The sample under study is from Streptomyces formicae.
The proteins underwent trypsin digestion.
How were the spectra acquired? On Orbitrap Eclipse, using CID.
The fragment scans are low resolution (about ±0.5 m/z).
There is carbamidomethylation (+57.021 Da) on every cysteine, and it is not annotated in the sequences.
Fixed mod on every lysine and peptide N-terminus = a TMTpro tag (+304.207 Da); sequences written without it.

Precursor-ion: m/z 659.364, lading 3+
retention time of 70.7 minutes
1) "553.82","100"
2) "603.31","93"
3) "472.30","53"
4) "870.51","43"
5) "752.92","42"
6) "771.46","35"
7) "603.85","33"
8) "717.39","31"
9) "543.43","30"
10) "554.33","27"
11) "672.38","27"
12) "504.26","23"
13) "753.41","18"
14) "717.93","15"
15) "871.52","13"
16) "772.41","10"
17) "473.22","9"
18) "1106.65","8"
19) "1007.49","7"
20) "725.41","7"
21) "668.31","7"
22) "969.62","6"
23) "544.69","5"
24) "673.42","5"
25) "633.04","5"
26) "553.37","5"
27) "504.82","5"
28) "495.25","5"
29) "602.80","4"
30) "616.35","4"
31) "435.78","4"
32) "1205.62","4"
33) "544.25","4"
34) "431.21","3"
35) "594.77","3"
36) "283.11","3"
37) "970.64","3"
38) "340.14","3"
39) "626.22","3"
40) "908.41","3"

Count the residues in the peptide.
16 residues long.

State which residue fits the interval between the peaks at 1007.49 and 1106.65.
Gap 99.16: valine (V), residue mass 99.07.

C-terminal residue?
It is arginine (R).

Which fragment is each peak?
472.30 (y4), 543.43 (y5 +A), 672.38 (y6 +E), 771.46 (y7 +V), 870.51 (y8 +V), 435.78 (y8^2), 969.62 (y9 +V), 668.31 (b3 +AYE), 725.41 (b4 +G), 1007.49 (b7 +PGQ), 504.26 (b7^2), 1106.65 (b8 +V), 553.82 (b8^2), 1205.62 (b9 +V), 603.31 (b9^2), 717.39 (b11^2 +VE), 752.92 (b12^2 +A), 473.22 (y4 isotope), 544.25 (y5 isotope), 673.42 (y6 isotope), 772.41 (y7 isotope), 871.52 (y8 isotope), 970.64 (y9 isotope)

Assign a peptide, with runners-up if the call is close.
AYEGPGQVVVEAPLSR
Assignment confidence: 99%
Also possible: none close

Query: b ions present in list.
b3, b4, b7, b8, b9, b11 and b12.